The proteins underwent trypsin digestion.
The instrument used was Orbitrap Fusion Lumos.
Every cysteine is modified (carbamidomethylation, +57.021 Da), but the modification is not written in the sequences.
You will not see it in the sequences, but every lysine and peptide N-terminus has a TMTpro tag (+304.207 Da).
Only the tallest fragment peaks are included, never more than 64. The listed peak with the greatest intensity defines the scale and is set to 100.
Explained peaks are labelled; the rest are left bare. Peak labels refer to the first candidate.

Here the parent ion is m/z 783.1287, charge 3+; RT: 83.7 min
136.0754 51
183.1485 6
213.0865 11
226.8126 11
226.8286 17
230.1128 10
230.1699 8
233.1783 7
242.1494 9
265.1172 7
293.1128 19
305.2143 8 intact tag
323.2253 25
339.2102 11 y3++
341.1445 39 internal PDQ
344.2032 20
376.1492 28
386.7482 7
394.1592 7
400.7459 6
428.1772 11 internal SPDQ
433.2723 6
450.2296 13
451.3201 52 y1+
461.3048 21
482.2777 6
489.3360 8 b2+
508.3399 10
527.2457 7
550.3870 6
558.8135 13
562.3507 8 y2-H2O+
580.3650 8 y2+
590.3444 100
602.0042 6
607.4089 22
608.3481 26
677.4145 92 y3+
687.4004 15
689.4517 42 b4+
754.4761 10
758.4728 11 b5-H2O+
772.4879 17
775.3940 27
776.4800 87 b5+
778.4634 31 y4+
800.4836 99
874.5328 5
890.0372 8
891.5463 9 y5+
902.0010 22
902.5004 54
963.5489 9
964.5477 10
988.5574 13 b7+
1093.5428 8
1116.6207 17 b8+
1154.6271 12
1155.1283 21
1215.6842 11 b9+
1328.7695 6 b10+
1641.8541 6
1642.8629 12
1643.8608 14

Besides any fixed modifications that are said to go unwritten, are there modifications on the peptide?
No modifications to list.

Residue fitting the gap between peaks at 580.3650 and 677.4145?
The spacing comes out at 97.0495. That corresponds to proline (P), residue mass 97.0528.

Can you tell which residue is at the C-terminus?
K = lysine.

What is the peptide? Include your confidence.
ALTVSPDQVLQLTPEK
Estimated confidence: very strong, 99%

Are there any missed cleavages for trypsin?
No.

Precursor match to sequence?
m/z (calc) = 783.1291; error = -0.5 ppm.

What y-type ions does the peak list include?
y1, y2, y3, y4 and y5.